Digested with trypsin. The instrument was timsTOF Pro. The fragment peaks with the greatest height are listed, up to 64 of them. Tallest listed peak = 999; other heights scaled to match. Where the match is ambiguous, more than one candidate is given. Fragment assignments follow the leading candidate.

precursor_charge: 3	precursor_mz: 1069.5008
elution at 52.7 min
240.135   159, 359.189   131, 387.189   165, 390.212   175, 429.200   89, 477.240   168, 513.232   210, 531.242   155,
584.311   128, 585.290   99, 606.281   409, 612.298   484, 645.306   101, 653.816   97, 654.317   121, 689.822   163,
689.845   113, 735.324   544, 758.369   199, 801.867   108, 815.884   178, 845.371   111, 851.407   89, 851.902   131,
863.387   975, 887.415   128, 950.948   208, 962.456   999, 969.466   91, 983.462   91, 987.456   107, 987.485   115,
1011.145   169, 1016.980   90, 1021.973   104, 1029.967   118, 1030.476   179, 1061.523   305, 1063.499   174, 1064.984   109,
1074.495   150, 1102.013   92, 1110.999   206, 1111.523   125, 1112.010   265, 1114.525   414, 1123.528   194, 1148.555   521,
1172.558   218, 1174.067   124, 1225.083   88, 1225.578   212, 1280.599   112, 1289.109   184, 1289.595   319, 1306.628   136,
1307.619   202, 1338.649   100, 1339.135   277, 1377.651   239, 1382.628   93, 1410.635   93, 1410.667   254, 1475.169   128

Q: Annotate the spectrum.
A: [(390.21, "y4"), (477.24, "y5 +S"), (606.28, "y6 +E"), (735.32, "y7 +E"), (863.39, "y8 +Q"), (962.46, "y9 +V"), (1061.52, "y10 +V"), (1148.56, "y11 +S"), (1306.63, "y13 +GT"), (653.82, "y13²⁺"), (1377.65, "y14 +A"), (1111.00, "y21²⁺"), (1225.08, "y23²⁺ +EV"), (1289.11, "y24²⁺ +Q"), (1338.65, "y25²⁺ +V"), (1410.67, "y27²⁺ +GS"), (1475.17, "y28²⁺ +E"), (387.19, "b4"), (531.24, "b6 +GS"), (758.37, "b8 +VQ"), (887.42, "b9 +E"), (1114.53, "b11 +VQ"), (950.95, "b18²⁺"), (1029.97, "b20²⁺ +GT"), (1172.56, "b23²⁺ +SVV"), (845.37, "y8-H2O"), (1289.60, "y13-NH3"), (645.31, "y13-NH3²⁺"), (1102.01, "y21-H2O²⁺"), (1280.60, "y24-NH3²⁺"), (240.14, "b3-H2O"), (513.23, "b6-H2O"), (612.30, "b7-H2O"), (969.47, "b10-NH3"), (1225.58, "b12-H2O"), (1064.98, "b21-NH3²⁺"), (1063.50, "precursor-H2O³⁺"), (654.32, "y13²⁺ 13C"), (1030.48, "b20²⁺ 13C")]

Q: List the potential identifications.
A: GTVEGSVQEVQEEKEAEAGTSVVQEESSAGR 99%